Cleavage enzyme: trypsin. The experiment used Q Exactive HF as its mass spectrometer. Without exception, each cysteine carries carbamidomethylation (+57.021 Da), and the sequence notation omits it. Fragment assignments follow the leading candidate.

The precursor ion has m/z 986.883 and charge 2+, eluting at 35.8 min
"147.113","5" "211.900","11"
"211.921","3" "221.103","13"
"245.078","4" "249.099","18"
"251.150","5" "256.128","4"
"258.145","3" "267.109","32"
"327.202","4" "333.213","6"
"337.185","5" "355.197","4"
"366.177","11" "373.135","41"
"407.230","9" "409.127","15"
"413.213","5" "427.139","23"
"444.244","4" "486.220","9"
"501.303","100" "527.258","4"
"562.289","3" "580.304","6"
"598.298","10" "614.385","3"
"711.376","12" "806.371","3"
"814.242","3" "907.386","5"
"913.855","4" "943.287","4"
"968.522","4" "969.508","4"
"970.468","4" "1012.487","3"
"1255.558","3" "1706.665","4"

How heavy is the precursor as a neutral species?
It is 1971.751 Da, since (m/z − 1.00728) × 2 gives that value.

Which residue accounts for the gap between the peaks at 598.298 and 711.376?
Gap: 113.078 | Match: leucine or isoleucine (L/I) | Residue mass: 113.084

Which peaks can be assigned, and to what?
{"y1": 147.113, "b2-H2O": 249.099, "y2-H2O": 258.145, "b2": 267.109, "b3-H2O": 409.127, "y3": 413.213, "b3": 427.139, "y4": 527.258, "y5": 598.298, "y6": 711.376, "b6-H2O": 814.242, "y15-NH3++": 913.855, "b7-H2O": 943.287, "y9": 1012.487, "y11": 1255.558, "y14": 1706.665}

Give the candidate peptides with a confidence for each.
1. EHCMCNEGEDIANHEK (firm)